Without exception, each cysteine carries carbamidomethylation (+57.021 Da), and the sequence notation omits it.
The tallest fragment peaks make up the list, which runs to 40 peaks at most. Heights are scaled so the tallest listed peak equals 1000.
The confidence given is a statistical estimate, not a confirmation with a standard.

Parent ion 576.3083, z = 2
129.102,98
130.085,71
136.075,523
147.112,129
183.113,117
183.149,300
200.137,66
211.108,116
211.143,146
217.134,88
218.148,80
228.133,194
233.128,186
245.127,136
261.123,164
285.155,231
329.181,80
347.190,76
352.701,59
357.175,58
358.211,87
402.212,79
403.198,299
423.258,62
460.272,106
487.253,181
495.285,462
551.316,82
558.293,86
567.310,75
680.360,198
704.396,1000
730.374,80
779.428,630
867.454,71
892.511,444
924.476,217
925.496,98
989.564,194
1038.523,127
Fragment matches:
147.112 y1 +K
218.148 y2 +A
347.190 y3 +E
460.272 y4 +L
704.396 y6 +PF
352.701 y6++
867.454 y7 +Y
924.476 y8 +G
1038.523 y9 +N
228.133 b2 +LN
285.155 b3 +G
129.102 y1-H2O
130.085 y1-NH3
329.181 y3-H2O
211.108 b2-NH3
200.137 a2
217.134 int(PF-CO)
245.127 int(PF)
358.211 int(PFL)
487.253 int(PFLE)
558.293 int(PFLEA)
136.075 imm. Y
First choice: LNGYPFLEAK
P(correct): 99%
PTMs: none
Formula: C55H82N12O15
Measured neutral mass: 1150.602 Da
Looks chimeric with: YPIVEQYLK (2+, m/z 576.82): b2 261.123, y3 423.258, y4 551.316, y5 680.360, b6 730.374, y6 779.428, y7 892.511, y8 989.564

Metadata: Digestion protease: trypsin. Acquisition instrument: Orbitrap Fusion Lumos.